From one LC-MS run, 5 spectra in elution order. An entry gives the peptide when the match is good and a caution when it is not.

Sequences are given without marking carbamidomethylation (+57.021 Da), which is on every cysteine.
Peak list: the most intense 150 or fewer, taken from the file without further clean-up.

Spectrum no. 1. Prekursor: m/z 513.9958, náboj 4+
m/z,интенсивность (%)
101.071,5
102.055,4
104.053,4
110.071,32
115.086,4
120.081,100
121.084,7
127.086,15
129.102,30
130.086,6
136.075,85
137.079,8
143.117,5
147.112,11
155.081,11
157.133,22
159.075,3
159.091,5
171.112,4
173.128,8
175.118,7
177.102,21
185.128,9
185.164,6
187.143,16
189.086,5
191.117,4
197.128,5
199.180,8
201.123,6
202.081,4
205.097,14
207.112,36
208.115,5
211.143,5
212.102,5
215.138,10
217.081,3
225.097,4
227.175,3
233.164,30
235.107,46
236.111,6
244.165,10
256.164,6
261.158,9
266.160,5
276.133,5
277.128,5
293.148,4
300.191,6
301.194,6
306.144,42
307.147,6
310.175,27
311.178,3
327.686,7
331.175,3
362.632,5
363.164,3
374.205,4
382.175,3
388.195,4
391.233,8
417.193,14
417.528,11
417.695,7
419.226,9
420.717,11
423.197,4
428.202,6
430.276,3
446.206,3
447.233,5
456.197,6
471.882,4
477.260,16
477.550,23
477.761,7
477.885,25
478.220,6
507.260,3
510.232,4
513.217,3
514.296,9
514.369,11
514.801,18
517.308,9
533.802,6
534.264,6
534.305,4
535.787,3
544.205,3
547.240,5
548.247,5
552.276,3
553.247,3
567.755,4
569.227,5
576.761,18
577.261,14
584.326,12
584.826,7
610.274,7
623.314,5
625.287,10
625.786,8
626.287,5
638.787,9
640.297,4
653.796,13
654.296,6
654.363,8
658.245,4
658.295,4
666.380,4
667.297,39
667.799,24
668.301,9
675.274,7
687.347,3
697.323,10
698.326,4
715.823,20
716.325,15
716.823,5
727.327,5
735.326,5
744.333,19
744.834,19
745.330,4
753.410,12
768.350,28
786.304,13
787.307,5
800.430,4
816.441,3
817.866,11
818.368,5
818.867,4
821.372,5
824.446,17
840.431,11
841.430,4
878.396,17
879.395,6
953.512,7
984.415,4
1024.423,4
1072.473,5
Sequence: YAALFGPGGFGHGGTESHKY (high, 99%)
Protein: Cysteine-rich protein 2-like (LOC116297631, A0A6P8I2K4) | Termini: one end was not made by the enzyme | Stretches of unproven order: Y1-A2, G11-H12, G14-E16, K19-Y20
Annotation:
y2: 310.18
y3: 447.23
y4: 534.26
y7: 821.37
y8: 878.40
y10: 1072.47
y11^2: 610.27
y12^2: 638.79
y13^2: 667.30
y14^2: 715.82
y14^3: 477.55
y15^2: 744.33
y16^2: 817.87
b2: 235.11
b3: 306.14
b4: 419.23
b6: 623.31
y2-NH3: 293.15
y13-H2O^2: 658.30
y15-H2O^2: 735.33
a2: 207.11
a4: 391.23
internal-GP-CO: 127.09
internal-GP: 155.08
internal-AL-CO: 157.13
internal-GT: 159.08
internal-FG-CO: 177.10
internal-AL: 185.13
internal-ES-CO: 189.09
internal-FG: 205.10
internal-GPG: 212.10
internal-ES: 217.08
internal-SH: 225.10
internal-LF-CO: 233.16
internal-AAL: 256.16
internal-LF: 261.16
internal-HK: 266.16
internal-PGGFGH: 553.25
immonium E: 102.06
immonium H: 110.07
immonium F: 120.08
immonium Y: 136.08
immonium F iso1: 121.08
immonium Y iso1: 137.08
a2 iso1: 208.12
b2 iso1: 236.11
b3 iso1: 307.15
y2 iso1: 311.18
y14^3 iso1: 477.89
y14^3 iso2: 478.22
y13^2 iso1: 667.80
y13^2 iso2: 668.30
y14^2 iso1: 716.33
y14^2 iso2: 716.82
y15^2 iso1: 744.83
y15^2 iso2: 745.33
y16^2 iso1: 818.37
y16^2 iso2: 818.87
y8 iso1: 879.40

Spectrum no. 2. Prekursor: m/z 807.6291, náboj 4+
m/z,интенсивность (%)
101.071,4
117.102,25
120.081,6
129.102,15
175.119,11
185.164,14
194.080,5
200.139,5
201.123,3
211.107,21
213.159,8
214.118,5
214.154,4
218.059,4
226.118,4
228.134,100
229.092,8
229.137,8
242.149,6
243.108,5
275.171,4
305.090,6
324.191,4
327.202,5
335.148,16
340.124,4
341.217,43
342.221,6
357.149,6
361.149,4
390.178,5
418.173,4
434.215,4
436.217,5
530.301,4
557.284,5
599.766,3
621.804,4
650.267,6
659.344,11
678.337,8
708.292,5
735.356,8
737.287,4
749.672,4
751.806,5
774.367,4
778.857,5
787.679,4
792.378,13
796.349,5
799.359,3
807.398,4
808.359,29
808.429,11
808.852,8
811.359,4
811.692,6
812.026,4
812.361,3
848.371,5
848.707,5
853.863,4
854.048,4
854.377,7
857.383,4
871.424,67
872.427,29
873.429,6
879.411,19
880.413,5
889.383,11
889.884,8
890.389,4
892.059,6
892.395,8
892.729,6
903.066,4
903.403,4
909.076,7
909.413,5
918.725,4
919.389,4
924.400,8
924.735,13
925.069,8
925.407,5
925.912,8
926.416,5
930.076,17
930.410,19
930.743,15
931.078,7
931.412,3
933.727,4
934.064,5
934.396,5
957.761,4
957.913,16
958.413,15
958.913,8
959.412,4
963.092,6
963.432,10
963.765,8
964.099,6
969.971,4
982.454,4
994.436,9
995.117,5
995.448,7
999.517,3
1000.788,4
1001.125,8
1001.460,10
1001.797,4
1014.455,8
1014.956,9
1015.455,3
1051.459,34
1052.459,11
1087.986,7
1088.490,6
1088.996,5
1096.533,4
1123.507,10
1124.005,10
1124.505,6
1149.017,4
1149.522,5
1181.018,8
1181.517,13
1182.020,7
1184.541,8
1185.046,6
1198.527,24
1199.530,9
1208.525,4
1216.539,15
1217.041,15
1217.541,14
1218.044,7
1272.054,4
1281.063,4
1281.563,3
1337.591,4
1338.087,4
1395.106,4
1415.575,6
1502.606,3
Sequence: VQLVNN(+0.98)QAEAFLHADMSDENKPDENQIR picked at isotope +1 (low, 40%); VQLVN(+0.98)NQAEAFLHADMSDENKPDENQIR picked at isotope +1 (very low, 35%); VQLVNNQ(+0.98)AEAFLHADMSDENKPDENQIR picked at isotope +1 (very low, 10%); VQLVNNQAEAFLHADMSDENKPDENQIR picked at isotope +2 (very low, 5%)
The extra dalton could be deamidation or an isotope peak.
Protein: Spectrin beta chain (LOC116290061, A0A6P8HCV3)
Annotation under the best match:
y1: 175.12
y4: 530.30
y5: 659.34
y6: 774.37
y7: 871.42
y7^2: 436.22
y8: 999.52
y9^2: 557.28
y10^2: 621.80
b2: 228.13
b3: 341.22
y9-NH3: 1096.53
b2-NH3: 211.11
b3-NH3: 324.19
a2: 200.14
internal-LVN: 327.20
immonium Q: 101.07
immonium F: 120.08
b2 iso1: 229.14
b3 iso1: 342.22
y7 iso1: 872.43
y7 iso2: 873.43

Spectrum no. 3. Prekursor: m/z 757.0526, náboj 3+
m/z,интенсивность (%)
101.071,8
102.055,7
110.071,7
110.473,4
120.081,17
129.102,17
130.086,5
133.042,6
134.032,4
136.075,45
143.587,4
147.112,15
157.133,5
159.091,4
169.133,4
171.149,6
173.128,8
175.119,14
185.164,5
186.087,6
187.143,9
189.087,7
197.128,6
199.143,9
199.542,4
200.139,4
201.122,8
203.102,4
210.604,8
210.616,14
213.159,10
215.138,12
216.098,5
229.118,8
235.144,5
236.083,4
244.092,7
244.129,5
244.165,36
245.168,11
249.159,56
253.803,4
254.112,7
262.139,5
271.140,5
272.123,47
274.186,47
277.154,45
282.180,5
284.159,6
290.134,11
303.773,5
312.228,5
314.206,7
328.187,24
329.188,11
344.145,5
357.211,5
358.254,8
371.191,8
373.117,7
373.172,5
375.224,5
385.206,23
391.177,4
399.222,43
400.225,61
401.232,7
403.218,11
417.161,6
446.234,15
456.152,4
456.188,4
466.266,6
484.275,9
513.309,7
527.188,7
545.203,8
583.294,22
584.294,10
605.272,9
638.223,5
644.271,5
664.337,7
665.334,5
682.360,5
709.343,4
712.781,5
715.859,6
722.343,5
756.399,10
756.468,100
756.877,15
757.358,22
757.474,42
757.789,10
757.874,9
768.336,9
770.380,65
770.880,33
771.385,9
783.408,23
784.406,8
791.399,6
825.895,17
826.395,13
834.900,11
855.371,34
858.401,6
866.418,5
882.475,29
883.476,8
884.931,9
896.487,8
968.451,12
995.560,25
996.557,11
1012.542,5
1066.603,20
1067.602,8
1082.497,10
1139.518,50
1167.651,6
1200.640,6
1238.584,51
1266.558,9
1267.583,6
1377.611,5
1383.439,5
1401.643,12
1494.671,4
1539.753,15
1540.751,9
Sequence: no confident match

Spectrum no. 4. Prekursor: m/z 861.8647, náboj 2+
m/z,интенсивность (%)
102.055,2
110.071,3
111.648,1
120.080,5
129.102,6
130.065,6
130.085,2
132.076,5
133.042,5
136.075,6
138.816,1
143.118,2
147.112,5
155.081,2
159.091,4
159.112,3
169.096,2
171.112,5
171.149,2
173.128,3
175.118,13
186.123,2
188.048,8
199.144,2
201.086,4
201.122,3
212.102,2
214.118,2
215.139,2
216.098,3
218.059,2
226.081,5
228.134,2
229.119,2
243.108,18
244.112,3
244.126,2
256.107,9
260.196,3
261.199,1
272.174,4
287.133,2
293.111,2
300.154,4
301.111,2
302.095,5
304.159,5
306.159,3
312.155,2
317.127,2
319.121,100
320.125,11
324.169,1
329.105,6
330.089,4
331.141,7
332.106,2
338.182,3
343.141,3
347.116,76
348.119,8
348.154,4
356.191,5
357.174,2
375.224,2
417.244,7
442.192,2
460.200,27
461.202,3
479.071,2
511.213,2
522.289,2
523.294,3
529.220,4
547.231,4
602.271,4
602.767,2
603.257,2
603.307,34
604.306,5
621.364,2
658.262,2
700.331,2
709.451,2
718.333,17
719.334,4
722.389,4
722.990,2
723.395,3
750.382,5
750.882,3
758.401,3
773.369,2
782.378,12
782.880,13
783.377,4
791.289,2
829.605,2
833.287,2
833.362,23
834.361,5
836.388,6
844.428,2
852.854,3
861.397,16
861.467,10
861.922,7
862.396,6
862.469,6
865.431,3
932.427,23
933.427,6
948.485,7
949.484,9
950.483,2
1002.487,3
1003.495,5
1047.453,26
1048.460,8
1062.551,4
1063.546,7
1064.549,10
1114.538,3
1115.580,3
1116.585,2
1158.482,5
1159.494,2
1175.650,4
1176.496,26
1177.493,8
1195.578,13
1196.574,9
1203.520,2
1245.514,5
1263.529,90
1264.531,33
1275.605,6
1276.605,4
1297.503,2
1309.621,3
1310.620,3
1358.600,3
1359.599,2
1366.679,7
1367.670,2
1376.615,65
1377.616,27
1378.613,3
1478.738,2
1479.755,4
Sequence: CWLSEDVDDGEVE(+14.02)R (low, 45%); CWLSEDVDDGE(+14.02)VER (very low, 25%); something else (very low, 30%)
Localization is not certain.
Annotation under the best match:
y1: 175.12
y3: 417.24
y5: 603.31
y6: 718.33
y7: 833.36
y8: 932.43
y9: 1047.45
y10: 1176.50
y11: 1263.53
y12: 1376.62
b2: 347.12
b3: 460.20
b4: 547.23
y10-H2O: 1158.48
y11-H2O: 1245.51
y12-H2O: 1358.60
b2-H2O: 329.11
b3-H2O: 442.19
b4-H2O: 529.22
b5-H2O: 658.26
a1: 133.04
a2: 319.12
prec-H2O^2: 852.85
internal-LS-CO: 173.13
internal-LS: 201.12
internal-EV: 229.12
internal-DGE: 302.10
internal-SED: 332.11
immonium E: 102.06
immonium W: 159.09
a2 iso1: 320.13
b2 iso1: 348.12
b3 iso1: 461.20
y5 iso1: 604.31
y6 iso1: 719.33
y7 iso1: 834.36
y8 iso1: 933.43
y9 iso1: 1048.46
y10-H2O iso1: 1159.49
y10 iso1: 1177.49
y11 iso1: 1264.53
y12-H2O iso1: 1359.60
y12 iso1: 1377.62
y12 iso2: 1378.61

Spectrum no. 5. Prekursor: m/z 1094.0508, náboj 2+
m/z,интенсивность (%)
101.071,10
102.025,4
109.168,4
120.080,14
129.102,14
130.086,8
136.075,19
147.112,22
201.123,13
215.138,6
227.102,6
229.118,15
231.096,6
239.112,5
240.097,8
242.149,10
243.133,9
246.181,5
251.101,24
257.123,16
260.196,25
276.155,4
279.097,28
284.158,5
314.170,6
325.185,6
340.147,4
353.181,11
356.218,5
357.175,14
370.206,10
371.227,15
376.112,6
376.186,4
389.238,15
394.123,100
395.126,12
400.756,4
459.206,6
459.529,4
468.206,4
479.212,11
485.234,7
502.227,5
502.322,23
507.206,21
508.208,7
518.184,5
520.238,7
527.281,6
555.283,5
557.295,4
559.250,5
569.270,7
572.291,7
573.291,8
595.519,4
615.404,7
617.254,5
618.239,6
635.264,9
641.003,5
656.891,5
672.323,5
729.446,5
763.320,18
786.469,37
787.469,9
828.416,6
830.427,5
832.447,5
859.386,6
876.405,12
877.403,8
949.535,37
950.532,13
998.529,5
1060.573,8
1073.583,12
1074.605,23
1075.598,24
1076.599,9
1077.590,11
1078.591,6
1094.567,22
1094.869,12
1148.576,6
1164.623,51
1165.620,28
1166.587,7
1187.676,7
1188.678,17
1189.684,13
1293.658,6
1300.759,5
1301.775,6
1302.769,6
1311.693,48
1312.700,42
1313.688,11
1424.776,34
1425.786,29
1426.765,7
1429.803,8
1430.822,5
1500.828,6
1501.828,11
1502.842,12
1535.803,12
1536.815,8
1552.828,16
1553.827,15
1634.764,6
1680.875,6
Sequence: unassigned

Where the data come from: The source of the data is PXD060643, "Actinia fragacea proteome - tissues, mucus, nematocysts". Species: Actinia fragacea. Conditions of this sample: material: nematocysts; extract: SDT buffer protein extract, trypsin digest. The proteins underwent trypsin digestion. These spectra were measured on Q Exactive HF.